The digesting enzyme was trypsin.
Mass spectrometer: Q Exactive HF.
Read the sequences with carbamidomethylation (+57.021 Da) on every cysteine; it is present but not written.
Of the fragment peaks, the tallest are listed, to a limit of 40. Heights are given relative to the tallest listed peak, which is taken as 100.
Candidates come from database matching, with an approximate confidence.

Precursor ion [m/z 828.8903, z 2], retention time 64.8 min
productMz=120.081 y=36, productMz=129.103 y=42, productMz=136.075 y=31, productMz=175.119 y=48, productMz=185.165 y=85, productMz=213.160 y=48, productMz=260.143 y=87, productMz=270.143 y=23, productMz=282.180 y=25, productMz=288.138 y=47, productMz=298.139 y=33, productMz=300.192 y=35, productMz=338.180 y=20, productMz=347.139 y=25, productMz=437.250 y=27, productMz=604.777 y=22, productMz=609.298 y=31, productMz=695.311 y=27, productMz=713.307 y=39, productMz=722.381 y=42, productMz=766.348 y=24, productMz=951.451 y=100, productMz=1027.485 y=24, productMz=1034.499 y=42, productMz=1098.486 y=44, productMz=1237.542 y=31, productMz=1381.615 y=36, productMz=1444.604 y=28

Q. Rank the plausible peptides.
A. VISMQM[Oxidation]GGDLGDVYR
Match confidence: 0.99

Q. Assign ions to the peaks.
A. 175.12: y1; 338.18: y2; 437.25: y3; 609.30: y5; 722.38: y6; 951.45: y9; 1098.49: y10; 1444.60: y13; 213.16: b2; 300.19: b3; 604.78: y11-H2O++; 282.18: b3-H2O; 185.17: a2; 347.14: int(SMQ); 136.08: imm Y

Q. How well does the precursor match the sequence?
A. The calculated m/z equals 828.8896; accordingly, the error equals +0.8 ppm.

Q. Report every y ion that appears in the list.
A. y1, y2, y3, y5, y6, y9, y10 and y13.

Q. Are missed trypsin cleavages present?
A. No, none.